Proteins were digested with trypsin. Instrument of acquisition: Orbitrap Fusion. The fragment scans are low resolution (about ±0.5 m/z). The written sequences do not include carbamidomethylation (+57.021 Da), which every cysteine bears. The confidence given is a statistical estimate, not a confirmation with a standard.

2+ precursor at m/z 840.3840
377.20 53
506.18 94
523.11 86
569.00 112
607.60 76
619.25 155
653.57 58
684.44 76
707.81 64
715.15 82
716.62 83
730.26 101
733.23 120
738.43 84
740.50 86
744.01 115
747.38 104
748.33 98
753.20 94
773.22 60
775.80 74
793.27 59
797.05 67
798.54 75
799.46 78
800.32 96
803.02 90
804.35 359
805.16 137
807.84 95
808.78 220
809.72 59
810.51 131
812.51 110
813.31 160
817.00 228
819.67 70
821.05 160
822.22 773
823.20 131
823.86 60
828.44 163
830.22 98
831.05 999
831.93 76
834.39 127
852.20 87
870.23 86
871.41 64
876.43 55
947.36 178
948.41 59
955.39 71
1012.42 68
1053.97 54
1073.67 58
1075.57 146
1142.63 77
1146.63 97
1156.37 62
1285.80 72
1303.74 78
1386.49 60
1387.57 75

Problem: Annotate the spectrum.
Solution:
* 377.20 = y3
* 506.18 = y4
* 619.25 = y5
* 747.38 = y6
* 834.39 = y7
* 947.36 = y8
* 1075.57 = y9
* 1146.63 = y10
* 775.80 = y14++
* 733.23 = b7
* 730.26 = y6-NH3
* 715.15 = b7-H2O
* 1386.49 = b13-H2O
* 1387.57 = b13-NH3
* 831.05 = parent-H2O++
* 948.41 = y8 M+1

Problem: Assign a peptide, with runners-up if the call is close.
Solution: ESDDSAQLSQIETEK
Est. probability: 99%

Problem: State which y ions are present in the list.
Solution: y3, y4, y5, y6, y7, y8, y9, y10 and y14.

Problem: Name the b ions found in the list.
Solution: b7.

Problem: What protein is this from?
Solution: Pyrophosphate--fructose 6-phosphate 1-phosphotransferase subunit alpha (PFP-ALPHA, A0A8T2QJ79), residues 370 to 384 (not unique: other genes encoding it, 1).